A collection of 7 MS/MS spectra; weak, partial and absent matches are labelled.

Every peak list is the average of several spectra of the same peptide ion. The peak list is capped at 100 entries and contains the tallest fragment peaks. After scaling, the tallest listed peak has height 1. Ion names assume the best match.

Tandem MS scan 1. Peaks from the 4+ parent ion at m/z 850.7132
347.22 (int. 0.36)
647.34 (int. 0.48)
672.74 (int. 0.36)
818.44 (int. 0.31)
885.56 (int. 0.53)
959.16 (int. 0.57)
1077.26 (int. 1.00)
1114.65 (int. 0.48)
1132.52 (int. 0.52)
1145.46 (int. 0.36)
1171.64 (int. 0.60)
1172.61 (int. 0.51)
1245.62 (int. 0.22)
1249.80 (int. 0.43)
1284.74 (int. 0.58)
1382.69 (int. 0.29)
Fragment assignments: 347.22 is y3 | 1132.52 is y10 | 1245.62 is y11 | 1382.69 is y12 | 1249.80 is y23 2+ | 1077.26 is y30 3+ | 1114.65 is b11 | 1171.64 is b12 | 1284.74 is b13 | 1172.61 is b12 13C
Possible sequences: {"AVALLPEHALVGLVTFGTQ[+0.9840]VHLHELGFSDLSK": "fairly confident"}
Intensity explained: 66%
Order taken from the database: A1-V2, A3-A9, L10-V11, V14-V20, H23-D29, L30-K32

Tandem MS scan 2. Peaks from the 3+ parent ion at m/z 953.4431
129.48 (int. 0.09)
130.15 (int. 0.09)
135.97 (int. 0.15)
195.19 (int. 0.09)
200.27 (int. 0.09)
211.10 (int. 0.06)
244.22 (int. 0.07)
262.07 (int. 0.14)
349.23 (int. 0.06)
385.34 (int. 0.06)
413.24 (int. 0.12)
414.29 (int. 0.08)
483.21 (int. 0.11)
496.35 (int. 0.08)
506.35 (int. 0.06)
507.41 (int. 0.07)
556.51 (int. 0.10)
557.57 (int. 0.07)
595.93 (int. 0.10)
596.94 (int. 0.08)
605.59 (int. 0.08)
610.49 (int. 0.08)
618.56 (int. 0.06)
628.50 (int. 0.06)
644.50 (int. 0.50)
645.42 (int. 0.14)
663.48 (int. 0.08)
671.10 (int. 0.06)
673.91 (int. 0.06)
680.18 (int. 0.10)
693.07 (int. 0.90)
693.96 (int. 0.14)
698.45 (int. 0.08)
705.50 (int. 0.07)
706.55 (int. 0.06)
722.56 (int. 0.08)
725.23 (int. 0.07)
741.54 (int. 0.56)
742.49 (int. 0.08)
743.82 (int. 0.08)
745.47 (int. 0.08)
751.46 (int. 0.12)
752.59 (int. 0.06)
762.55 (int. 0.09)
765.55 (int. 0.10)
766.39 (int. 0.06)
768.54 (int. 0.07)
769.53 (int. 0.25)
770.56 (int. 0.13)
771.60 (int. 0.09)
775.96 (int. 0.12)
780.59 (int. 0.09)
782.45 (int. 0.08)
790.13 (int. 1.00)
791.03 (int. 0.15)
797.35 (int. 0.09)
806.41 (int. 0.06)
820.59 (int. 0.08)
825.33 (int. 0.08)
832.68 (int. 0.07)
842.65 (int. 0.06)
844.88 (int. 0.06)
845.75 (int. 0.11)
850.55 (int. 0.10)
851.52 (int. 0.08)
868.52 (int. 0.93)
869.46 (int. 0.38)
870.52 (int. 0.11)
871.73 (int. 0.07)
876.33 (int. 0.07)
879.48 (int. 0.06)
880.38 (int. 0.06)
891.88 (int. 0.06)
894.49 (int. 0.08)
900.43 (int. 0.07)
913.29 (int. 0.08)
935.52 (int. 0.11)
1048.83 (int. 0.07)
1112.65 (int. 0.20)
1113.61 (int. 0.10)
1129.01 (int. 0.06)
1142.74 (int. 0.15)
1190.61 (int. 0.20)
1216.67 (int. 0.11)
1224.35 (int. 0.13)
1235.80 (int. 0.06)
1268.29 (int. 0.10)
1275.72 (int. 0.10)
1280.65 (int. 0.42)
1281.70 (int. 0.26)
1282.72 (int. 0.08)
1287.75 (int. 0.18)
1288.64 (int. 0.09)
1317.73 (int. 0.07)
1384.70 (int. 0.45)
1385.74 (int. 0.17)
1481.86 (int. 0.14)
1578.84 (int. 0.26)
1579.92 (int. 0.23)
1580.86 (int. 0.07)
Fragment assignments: 506.35 is y4 | 1190.61 is y12 | 595.93 is y12 2+ | 1287.75 is y13 | 644.50 is y13 2+ | 1384.70 is y14 | 693.07 is y14 2+ | 1481.86 is y15 | 741.54 is y15 2+ | 1578.84 is y16 | 790.13 is y16 2+ | 496.35 is b5 | 698.45 is b7 | 769.53 is b8 | 385.34 is b8 2+ | 868.52 is b9 | 605.59 is b12 2+ | 1280.65 is b13 | 130.15 is y1-NH3 | 244.22 is y2-H2O | 751.46 is b8-H2O | 850.55 is b9-H2O | 1112.65 is b11 or b24 2+ | 752.59 is b8-H2O 13C | 770.56 is b8 13C | 869.46 is b9 13C | 1281.70 is b13 13C | 1288.64 is y13 13C | 1385.74 is y14 13C | 1579.92 is y16 13C
Possible sequences: {"ATGEHTTAVPM[+15.9949]PAPPPPPAAASASEEDDK": "confident"}
Intensity explained: 58%
Order taken from the database: A1-H5, P10-P12, P18-E25, E26-K29

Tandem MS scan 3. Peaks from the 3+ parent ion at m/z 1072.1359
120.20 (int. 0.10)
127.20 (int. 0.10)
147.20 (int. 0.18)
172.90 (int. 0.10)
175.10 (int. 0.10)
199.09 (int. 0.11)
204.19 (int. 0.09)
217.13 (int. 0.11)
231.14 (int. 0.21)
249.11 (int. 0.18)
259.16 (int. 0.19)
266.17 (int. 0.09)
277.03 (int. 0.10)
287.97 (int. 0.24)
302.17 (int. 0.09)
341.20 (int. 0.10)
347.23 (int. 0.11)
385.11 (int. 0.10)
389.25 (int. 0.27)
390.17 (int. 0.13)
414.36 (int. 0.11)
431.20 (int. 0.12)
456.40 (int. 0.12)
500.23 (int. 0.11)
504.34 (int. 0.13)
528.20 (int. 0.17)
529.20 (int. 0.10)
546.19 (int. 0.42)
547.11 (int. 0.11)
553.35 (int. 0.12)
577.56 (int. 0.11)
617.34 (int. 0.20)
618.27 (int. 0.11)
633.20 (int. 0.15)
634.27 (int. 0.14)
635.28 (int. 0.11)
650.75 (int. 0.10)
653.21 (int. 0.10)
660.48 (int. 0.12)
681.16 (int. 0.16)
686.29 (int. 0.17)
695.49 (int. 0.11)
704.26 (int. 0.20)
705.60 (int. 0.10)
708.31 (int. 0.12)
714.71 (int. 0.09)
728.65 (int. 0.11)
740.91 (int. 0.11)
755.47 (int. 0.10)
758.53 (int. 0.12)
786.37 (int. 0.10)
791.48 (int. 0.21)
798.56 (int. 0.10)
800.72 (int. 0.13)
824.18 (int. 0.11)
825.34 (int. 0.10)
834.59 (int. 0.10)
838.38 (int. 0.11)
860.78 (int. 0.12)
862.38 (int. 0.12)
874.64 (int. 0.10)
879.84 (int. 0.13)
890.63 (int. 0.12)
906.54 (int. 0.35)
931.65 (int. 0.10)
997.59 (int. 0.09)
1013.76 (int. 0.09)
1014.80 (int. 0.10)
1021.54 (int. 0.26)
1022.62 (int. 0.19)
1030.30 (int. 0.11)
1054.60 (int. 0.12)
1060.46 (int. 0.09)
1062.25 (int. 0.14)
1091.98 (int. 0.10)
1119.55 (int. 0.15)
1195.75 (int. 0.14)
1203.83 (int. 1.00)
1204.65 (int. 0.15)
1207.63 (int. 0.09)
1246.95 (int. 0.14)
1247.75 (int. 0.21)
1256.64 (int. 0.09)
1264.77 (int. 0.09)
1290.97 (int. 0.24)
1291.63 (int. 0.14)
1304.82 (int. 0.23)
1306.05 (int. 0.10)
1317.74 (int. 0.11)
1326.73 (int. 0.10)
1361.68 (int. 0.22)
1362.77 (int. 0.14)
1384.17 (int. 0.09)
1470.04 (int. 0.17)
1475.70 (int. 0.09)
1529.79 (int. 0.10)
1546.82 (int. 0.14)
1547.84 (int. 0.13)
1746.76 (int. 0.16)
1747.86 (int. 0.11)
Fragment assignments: 147.20 is y1 | 389.25 is y3 | 504.34 is y4 | 617.34 is y5 | 791.48 is y7 | 906.54 is y8 | 1021.54 is y9 | 1207.63 is y11 | 1304.82 is y12 | 1361.68 is y13 | 1475.70 is y14 | 1546.82 is y15 | 838.38 is y16 2+ | 1746.76 is y17 | 1062.25 is y20 2+ | 1203.83 is y23 2+ | 1470.04 is y29 2+ | 277.03 is b2 | 259.16 is b2-H2O | 431.20 is b4-H2O | 546.19 is b5-H2O | 249.11 is a2 | 704.26 is y6 or b7-H2O | 1290.97 is y25 2+ or b26-H2O 2+ | 120.20 is imm(F) | 547.11 is b5-H2O 13C | 1022.62 is y9 13C | 1362.77 is y13 13C | 1547.84 is y15 13C | 1747.86 is y17 13C
Possible sequences: {"EFGDDASSPSVYNVAEANGPGEN[+0.9840]DSSLDNKK": "confident"}
Intensity explained: 43%
Order taken from the database: E1-F2, G3-S8, P9-V11, Y12-V14, G21-E22, N29-K30

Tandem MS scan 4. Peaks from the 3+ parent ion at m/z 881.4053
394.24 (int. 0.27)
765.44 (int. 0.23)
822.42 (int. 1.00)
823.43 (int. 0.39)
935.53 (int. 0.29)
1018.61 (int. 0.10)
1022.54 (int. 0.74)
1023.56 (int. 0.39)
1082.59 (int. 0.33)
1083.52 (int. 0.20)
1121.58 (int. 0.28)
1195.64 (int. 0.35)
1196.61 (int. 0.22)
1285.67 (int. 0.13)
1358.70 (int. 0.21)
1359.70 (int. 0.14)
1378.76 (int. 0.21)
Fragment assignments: 394.24 is y3 | 765.44 is y6 | 822.42 is y7 | 935.53 is y8 | 1022.54 is y9 | 1121.58 is y10 | 1082.59 is b10 | 1195.64 is b11 | 1358.70 is b12 | 823.43 is y7 13C | 1023.56 is y9 13C | 1083.52 is b10 13C | 1196.61 is b11 13C | 1359.70 is b12 13C
Possible sequences: {"AAM[+15.9949]GHPEPFQLYYVSIGNQEC[+57.0215]SK": "fairly confident"}
Intensity explained: 92%
Order taken from the database: A1-Q10, N18-E20, C21-K23

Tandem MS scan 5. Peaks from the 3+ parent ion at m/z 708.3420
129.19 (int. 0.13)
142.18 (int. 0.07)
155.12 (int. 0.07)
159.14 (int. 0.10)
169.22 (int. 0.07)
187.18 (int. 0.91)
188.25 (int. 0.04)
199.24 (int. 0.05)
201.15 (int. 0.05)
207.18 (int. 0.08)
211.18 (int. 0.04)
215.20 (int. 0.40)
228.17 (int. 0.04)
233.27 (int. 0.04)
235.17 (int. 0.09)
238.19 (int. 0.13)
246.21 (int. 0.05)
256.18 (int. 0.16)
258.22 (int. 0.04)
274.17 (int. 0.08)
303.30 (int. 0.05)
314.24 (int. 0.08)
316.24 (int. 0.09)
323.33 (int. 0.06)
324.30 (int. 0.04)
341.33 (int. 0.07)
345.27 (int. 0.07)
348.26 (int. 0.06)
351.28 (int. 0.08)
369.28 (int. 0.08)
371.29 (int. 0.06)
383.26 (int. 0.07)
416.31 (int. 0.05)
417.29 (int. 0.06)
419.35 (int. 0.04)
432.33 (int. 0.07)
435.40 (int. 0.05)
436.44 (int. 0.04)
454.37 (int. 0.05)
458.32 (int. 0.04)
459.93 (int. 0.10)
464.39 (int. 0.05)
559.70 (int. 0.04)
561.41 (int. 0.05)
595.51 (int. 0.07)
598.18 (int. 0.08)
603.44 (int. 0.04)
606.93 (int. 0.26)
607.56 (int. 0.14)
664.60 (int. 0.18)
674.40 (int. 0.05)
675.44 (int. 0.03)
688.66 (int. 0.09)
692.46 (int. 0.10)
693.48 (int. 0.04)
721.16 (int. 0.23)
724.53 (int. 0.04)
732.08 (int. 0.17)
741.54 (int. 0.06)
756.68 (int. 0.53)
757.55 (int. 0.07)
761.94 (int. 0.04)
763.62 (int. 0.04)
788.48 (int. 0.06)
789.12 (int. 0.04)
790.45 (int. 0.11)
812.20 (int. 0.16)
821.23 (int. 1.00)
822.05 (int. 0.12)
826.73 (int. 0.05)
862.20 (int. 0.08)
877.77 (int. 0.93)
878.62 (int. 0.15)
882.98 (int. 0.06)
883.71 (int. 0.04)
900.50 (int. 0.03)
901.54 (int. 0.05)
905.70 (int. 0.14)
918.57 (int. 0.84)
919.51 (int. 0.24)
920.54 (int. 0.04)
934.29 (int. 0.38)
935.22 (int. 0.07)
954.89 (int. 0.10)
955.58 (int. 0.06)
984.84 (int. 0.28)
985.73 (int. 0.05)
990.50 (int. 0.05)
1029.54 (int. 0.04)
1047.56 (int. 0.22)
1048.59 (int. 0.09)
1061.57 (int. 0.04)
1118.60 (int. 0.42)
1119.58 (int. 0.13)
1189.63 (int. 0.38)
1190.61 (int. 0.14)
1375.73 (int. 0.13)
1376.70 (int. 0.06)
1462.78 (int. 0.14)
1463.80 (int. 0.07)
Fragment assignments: 303.30 is y2 | 432.33 is y3 | 561.41 is y4 | 692.46 is y5 | 918.57 is y7 | 459.93 is y7 2+ | 1047.56 is y8 | 1118.60 is y9 | 1189.63 is y10 | 595.51 is y10 2+ | 1375.73 is y11 | 688.66 is y11 2+ | 1462.78 is y12 | 732.08 is y12 2+ | 788.48 is y13 2+ | 862.20 is y14 2+ | 905.70 is y15 2+ | 954.89 is y16 2+ | 215.20 is b2 | 314.24 is b3 | 603.44 is b11 2+ | 129.19 is y1-H2O | 674.40 is y5-H2O | 900.50 is y7-H2O | 1029.54 is y8-H2O | 383.26 is b4-H2O | 187.18 is a2 | 159.14 is imm(W) | 693.48 is y5 13C | 919.51 is y7 13C | 1048.59 is y8 13C | 1119.58 is y9 13C | 1190.61 is y10 13C | 1376.70 is y11 13C | 1463.80 is y12 13C
Possible sequences: {"DVVSFLSWAAEPEMEERK": "confident"}
Intensity explained: 44%
Order taken from the database: D1-V2, P12-E13, R17-K18

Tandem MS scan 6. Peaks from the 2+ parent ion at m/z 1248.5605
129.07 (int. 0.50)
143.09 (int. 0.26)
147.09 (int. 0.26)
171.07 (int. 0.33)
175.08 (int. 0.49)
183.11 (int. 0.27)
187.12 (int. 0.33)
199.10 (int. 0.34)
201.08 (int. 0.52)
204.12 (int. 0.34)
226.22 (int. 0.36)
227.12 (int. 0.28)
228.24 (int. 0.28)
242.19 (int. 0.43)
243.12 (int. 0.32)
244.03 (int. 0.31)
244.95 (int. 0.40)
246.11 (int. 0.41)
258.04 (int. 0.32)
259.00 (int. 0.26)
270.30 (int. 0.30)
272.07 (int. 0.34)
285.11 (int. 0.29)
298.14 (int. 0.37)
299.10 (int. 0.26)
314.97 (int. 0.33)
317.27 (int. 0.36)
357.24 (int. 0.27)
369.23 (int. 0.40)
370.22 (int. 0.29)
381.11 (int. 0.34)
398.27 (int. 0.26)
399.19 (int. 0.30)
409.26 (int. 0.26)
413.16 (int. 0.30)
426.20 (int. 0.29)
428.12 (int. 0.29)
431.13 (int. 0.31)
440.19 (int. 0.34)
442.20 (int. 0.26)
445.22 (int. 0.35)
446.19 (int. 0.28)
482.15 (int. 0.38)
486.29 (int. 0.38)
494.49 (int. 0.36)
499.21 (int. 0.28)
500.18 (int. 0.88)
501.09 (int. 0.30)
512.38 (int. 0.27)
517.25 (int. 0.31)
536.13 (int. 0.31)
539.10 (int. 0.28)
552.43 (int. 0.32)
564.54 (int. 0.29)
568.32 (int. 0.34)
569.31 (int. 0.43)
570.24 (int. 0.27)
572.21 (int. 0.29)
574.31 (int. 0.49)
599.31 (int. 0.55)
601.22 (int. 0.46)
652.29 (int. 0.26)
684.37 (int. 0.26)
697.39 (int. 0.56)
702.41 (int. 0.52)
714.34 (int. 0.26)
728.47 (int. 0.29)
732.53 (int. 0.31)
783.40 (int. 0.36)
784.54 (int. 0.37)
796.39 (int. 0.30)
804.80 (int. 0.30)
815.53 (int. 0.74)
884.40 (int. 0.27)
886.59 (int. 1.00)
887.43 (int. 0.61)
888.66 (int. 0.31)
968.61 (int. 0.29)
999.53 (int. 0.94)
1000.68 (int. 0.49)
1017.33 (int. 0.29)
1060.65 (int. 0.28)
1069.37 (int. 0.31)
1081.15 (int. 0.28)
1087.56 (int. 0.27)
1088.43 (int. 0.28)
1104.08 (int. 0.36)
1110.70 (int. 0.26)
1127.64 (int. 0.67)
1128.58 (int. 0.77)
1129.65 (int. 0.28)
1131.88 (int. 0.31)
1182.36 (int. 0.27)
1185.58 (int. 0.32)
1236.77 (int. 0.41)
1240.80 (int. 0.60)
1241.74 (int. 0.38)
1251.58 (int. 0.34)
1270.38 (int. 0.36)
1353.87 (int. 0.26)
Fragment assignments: 175.08 is y1 | 246.11 is y2 | 317.27 is y3 | 445.22 is y4 | 574.31 is y5 | 702.41 is y6 | 815.53 is y7 | 886.59 is y8 | 999.53 is y9 | 1127.64 is y10 | 1240.80 is y11 | 1353.87 is y12 | 684.37 is y6-H2O | 1110.70 is y10-NH3 | 413.16 is a4 | 887.43 is y8 13C | 1000.68 is y9 13C | 1241.74 is y11 13C
Possible sequences: {"AS[+79.9663]DSDVDEDELLQIALQEQAAR": "tentative", "ASDS[+79.9663]DVDEDELLQIALQEQAAR": "tentative"}

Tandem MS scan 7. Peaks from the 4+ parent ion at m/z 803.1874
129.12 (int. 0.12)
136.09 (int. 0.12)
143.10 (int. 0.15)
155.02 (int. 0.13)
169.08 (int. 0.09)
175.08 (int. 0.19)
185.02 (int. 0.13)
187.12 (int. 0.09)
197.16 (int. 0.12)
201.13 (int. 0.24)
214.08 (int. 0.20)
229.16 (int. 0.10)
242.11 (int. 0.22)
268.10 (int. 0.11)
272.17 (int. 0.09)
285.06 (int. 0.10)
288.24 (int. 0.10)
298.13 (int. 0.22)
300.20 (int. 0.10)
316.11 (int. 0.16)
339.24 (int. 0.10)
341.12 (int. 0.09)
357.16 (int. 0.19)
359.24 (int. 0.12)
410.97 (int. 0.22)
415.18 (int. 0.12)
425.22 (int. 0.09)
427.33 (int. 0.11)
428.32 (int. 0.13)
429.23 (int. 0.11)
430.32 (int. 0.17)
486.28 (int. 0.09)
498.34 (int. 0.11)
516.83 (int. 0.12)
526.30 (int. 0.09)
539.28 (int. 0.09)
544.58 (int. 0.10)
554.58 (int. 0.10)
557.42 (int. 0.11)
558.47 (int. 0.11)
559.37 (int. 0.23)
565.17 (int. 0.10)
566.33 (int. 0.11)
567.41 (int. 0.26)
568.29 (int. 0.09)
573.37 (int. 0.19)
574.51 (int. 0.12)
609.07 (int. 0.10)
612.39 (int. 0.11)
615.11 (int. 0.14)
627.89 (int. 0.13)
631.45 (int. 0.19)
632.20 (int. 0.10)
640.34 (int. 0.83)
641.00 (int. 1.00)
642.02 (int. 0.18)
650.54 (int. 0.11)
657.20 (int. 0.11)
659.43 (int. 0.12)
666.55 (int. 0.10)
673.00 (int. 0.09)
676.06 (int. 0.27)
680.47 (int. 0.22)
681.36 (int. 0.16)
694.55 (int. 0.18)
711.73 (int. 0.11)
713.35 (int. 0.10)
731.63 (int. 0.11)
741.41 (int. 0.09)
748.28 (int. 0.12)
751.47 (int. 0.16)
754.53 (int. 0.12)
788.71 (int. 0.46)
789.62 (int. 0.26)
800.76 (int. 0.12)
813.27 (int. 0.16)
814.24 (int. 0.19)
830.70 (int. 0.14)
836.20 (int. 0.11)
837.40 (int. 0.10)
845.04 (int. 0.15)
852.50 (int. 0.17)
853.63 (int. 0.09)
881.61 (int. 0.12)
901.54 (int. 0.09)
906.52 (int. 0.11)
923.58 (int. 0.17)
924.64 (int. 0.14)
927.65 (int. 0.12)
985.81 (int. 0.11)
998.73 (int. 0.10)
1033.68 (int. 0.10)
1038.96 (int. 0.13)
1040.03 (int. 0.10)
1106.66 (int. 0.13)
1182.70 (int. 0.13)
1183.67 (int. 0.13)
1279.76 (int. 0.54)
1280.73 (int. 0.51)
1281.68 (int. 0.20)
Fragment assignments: 175.08 is y1 | 288.24 is y2 | 359.24 is y3 | 430.32 is y4 | 567.41 is y5 | 680.47 is y6 | 751.47 is y7 | 852.50 is y8 | 923.58 is y9 | 1182.70 is y12 | 1279.76 is y13 | 640.34 is y13 2+ | 906.52 is y9-NH3 | 901.54 is b9-H2O | 568.29 is y5 13C | 853.63 is y8 13C | 1280.73 is y13 13C
Possible sequences: {"ATTLHKPLGAITVDDLAAAAPGSDATALHAALR": "confident"}
Intensity explained: 25%
Order taken from the database: A1-A20, G22-D24

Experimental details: Taxonomy: Zea mays. Spectra were acquired by HCD fragmentation. Fragment masses are of low resolution, good to about 0.5 m/z.